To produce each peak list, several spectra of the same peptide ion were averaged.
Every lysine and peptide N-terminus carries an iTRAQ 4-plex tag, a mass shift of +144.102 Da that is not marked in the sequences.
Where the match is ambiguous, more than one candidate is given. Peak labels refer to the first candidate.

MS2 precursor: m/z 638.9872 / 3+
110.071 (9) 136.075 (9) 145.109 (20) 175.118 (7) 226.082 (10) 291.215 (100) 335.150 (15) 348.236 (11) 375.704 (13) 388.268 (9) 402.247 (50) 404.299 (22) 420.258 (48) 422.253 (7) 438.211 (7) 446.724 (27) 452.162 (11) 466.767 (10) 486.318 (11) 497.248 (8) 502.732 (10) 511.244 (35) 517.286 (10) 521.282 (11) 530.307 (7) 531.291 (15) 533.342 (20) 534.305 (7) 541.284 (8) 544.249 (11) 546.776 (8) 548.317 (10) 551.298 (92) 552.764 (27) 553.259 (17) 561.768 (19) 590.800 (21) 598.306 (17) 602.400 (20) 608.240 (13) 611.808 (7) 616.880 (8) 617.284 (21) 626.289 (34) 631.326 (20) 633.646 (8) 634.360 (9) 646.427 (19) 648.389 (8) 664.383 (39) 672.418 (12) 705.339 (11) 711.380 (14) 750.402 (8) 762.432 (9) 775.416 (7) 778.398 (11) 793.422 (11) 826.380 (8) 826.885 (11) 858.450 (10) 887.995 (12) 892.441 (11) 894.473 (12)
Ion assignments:
y1 291.215
y2 420.258
y3 551.298
y4 664.383
y5 793.422
y6 894.473
b3 517.286
b4 631.326
b5 778.398
b6 892.441
b6^2+ 446.724
b7^2+ 511.244
b8^2+ 561.768
b9^2+ 626.289
y2-H2O 402.247
y5-H2O 775.416
b6-NH3^2+ 438.211
b7-NH3^2+ 502.732
b8-H2O^2+ 552.764
b8-NH3^2+ 553.259
b9-H2O^2+ 617.284
a5 750.402
cleaved tag 145.109
Proposed peptide: RSENFNETEIMEK
Chance of being right: 0.99
Next best: none in contention
Elemental formula: C75[13C]6H131N21[15N]2O28S; Share of listed intensity explained: 58%; Residues the ladder does not order: R1-E3

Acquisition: Origin (species): Plasmodium falciparum. The technique used to fragment the peptides was HCD.